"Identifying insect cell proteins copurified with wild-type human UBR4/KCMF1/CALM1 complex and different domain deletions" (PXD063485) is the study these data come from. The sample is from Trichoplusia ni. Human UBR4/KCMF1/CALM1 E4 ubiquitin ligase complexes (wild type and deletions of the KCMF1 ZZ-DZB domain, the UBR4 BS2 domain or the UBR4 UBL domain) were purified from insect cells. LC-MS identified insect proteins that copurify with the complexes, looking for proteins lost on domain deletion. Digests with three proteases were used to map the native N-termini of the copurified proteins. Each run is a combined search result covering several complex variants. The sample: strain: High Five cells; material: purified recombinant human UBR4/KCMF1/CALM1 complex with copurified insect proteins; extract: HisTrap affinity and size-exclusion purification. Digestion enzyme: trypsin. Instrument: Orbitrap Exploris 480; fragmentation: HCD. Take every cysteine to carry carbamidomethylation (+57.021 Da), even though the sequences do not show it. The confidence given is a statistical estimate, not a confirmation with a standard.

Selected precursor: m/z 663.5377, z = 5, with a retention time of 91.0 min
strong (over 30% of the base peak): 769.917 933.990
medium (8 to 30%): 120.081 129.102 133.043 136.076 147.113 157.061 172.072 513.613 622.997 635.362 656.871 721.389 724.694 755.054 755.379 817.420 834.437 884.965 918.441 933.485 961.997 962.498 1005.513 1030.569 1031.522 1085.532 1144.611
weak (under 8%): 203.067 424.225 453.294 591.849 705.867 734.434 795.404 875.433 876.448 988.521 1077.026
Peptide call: [Carbamyl]-AGAEGRGLYLICSGPTEPEMFELRVHRPK [80%]
Precursor neutral mass: 3312.652 Da
Identified fragments: 147.113 = y1, 453.294 = y7^2, 656.871 = y10^2, 721.389 = y11^2, 769.917 = y12^2, 513.613 = y12^3, 834.437 = y13^2, 884.965 = y14^2, 933.485 = y15^2, 961.997 = y16^2, 1005.513 = y17^2, 1085.532 = y18^2, 962.498 = y24^3, 172.072 = b2, 755.379 = b8, 918.441 = b9, 1031.522 = b10, 1144.611 = b11, 129.102 = y1-18, 876.448 = y14-17^2, 1077.026 = y18-17^2, 120.081 = immonium F, 133.043 = immonium C(cam), 136.076 = immonium Y, 933.990 = y15^2 iso1